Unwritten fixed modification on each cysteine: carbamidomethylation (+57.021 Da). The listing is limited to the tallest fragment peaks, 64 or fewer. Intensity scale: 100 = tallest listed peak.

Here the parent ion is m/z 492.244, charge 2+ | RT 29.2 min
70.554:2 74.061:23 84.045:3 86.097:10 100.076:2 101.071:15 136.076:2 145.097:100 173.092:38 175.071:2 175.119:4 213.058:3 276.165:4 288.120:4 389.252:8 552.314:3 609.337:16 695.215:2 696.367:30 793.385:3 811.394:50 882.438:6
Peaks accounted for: 175.119 -> y1 +R | 276.165 -> y2 +T | 389.252 -> y3 +L | 552.314 -> y4 +Y | 609.337 -> y5 +G | 696.367 -> y6 +S | 811.394 -> y7 +D | 882.438 -> y8 +A | 173.092 -> b2 +TA | 288.120 -> b3 +D | 793.385 -> y7-H2O | 74.061 -> a1 | 145.097 -> a2 | 86.097 -> imm. L/I | 136.076 -> imm. Y
Hits: {"TADSGYLTR": "99%"}
Modified residues: none | Molecular formula: C41H66N12O16 | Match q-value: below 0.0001 | Order not fixed by the main ion series: none

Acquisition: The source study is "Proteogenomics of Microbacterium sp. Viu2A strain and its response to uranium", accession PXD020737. The specimen is from Microbacterium sp. The sample: strain: Viu2A. Protease for the digest: trypsin. Instrument for these spectra: Q Exactive HF.